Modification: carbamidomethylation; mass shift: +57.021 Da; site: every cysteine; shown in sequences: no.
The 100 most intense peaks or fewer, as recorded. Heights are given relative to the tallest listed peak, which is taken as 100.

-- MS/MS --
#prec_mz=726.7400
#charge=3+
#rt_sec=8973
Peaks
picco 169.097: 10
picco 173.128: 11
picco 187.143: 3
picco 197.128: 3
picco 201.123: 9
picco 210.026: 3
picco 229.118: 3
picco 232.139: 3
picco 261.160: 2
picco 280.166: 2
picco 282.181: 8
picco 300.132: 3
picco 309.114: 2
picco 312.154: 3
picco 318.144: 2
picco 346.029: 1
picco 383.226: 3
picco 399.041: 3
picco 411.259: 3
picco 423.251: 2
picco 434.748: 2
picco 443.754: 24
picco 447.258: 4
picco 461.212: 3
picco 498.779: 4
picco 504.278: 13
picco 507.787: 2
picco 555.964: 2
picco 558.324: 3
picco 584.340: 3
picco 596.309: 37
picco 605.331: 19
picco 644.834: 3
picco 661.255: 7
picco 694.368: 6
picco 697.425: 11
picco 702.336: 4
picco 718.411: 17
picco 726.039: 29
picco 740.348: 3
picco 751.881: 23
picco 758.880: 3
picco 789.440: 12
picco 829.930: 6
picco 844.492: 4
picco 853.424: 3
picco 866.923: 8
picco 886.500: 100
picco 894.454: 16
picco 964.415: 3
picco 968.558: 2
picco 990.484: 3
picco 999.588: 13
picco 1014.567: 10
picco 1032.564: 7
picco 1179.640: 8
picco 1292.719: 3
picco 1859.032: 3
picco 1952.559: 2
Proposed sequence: ASKPSLIFSTFLPALTGAQTK (0.99)
PTMs: none
Molecular formula: C101H164N24O29
Theoretical neutral mass: 2177.2096 Da
Intensity explained: 59%
Bond coverage: 11 of 20
Protein match: Tryptophan--tRNA ligase, cytoplasmic (wars-1, G5EDY2)
Residues: 276-296
Species: Caenorhabditis elegans
Precursor neutral mass: 2177.198 Da
Peak identities:
- internal-PA, 169.097
- internal-SL-CO, 173.128
- internal-SL, 201.123
- internal-IF, 261.160
- internal-LPA, 282.181
- internal-PALT, 383.226
- internal-PSLI, 411.259
- y9-H2O++, 434.748
- y9++, 443.754
- y4+, 447.258
- y5+, 504.278
- b10-H2O++, 507.787
- b6+, 584.340
- y6+, 605.331
- b7+, 697.425
- y7+, 718.411
- y8+, 789.440
- b8+, 844.492
- y9+, 886.500
- y10+, 999.588
- b10-H2O+, 1014.567
- b10+, 1032.564
- b11+, 1179.640
- b12+, 1292.719

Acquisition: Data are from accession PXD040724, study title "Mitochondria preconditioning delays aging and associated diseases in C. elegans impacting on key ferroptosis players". The sample was prepared from Caenorhabditis elegans. Sample details: material: whole worms; extract: tryptic digest of worm lysate. Digestion enzyme: trypsin. The experiment used Q Exactive as its mass spectrometer.